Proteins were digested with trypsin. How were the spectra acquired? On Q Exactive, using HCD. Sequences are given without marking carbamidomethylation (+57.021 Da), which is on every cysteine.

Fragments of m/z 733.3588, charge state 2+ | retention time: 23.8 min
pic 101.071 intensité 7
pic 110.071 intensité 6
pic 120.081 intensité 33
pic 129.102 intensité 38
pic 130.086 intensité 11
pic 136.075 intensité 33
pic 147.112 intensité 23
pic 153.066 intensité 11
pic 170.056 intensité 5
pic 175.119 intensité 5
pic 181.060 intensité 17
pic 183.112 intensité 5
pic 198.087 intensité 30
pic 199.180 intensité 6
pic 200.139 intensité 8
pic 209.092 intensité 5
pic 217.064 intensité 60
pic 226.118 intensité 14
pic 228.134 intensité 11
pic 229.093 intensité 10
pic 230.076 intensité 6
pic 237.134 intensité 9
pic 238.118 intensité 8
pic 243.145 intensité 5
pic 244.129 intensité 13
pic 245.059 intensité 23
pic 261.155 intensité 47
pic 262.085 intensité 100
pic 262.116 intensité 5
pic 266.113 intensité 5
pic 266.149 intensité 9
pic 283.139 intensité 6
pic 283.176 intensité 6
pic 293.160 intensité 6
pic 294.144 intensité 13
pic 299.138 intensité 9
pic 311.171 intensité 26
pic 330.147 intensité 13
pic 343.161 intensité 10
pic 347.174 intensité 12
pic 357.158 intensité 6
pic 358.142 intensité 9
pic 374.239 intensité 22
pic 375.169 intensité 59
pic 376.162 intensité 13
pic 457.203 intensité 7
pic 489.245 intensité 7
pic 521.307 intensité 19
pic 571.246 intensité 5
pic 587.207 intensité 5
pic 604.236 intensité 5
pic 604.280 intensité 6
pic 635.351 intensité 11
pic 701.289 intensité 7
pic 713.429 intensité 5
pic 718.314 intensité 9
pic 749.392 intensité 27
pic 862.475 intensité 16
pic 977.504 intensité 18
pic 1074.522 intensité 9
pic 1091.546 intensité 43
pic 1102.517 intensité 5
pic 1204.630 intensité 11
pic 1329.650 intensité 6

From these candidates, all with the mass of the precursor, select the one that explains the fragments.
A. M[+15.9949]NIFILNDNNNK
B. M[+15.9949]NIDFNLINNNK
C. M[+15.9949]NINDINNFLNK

Best fit: C
Number of matched b and y ions: 9 for A, 7 for B and 13 for C.

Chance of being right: 99%
Explained peaks: 262.085 (b2) | 375.169 (b3) | 261.155 (y2) | 1091.546 (y9) | 129.102 (y1-H2O) | 120.081 (F immonium) | 198.087 (b2-CH4SO) | 749.392 (y6) | 311.171 (b3-CH4SO) | 147.112 (y1) | 245.059 (b2-NH3) | 374.239 (y3) | 521.307 (y4) | 977.504 (y8) | 862.475 (y7) | 376.162 (int. NNF) | 244.129 (y2-NH3) | 347.174 (a3) | 1204.630 (y10) | 130.086 (y1-NH3) | 635.351 (y5) | 228.134 (int. NI) | 229.093 (int. NN) | 343.161 (int. IND) | 358.142 (b3-NH3) | 1074.522 (y9-NH3) | 200.139 (int. NI-CO) | 457.203 (int. NIND) | 489.245 (int. INNF) | 357.158 (b3-H2O) | 230.076 (int. ND) | 243.145 (y2-H2O) | 587.207 (b5-NH3) | 262.116 (int. NF) | 604.236 (b5)